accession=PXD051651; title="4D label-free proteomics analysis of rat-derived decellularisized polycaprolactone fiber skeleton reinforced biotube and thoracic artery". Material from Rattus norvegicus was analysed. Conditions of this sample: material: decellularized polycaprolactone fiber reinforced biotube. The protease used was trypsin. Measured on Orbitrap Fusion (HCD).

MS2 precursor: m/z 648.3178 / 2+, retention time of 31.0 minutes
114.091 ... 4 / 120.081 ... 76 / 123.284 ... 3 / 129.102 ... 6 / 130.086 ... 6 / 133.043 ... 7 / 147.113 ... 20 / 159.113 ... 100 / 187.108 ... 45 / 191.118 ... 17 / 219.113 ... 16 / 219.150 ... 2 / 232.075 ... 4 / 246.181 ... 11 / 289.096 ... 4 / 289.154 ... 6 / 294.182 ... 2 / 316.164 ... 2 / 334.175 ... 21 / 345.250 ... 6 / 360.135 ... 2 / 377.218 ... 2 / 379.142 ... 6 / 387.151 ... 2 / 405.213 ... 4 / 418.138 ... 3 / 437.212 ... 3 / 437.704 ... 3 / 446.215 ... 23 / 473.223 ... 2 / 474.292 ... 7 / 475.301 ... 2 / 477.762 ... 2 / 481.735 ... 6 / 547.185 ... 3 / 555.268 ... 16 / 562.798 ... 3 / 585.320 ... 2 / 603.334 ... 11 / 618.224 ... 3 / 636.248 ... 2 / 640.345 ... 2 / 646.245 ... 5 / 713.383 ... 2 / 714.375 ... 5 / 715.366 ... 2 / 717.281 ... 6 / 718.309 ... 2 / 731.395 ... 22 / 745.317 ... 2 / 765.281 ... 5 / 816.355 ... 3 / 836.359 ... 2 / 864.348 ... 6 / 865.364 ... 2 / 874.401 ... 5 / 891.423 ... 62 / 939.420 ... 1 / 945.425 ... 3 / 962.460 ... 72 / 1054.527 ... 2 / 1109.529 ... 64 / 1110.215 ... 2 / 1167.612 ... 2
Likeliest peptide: SVFAC[Carbamidomethyl]QEEVVK
Estimated probability: 99%
Theoretical neutral mass: 1294.6227 Da
Backbone bonds with an ion: 9 of 10
Stretches of unproven order: S1-V2
Assigned peaks: a2 = 159.113; immonium F = 120.081; y8 = 962.460; y9 = 1109.529; y7 = 891.423; b2 = 187.108; y7^2+ = 446.215; y6 = 731.395; b3 = 334.175; y1 = 147.113; int FA-CO = 191.118; y9^2+ = 555.268; int FA = 219.113; y2 = 246.181; y5 = 603.334; y4 = 474.292; immonium C(cam) = 133.043; y1-H2O = 129.102; y1-NH3 = 130.086; int FAC[Carbamidomethyl] = 379.142; y8^2+ = 481.735; y3 = 345.250; y7-NH3 = 874.401; int C[Carbamidomethyl]Q = 289.096; int AC[Carbamidomethyl] = 232.075; b4 = 405.213; int C[Carbamidomethyl]QEE = 547.185; y7-NH3^2+ = 437.704; int C[Carbamidomethyl]QE = 418.138; y7-H2O^2+ = 437.212; y6-H2O = 713.383; a4 = 377.218; y5-H2O = 585.320; int AC[Carbamidomethyl]Q = 360.135; int QEE = 387.151; y8-NH3^2+ = 473.223; b3-H2O = 316.164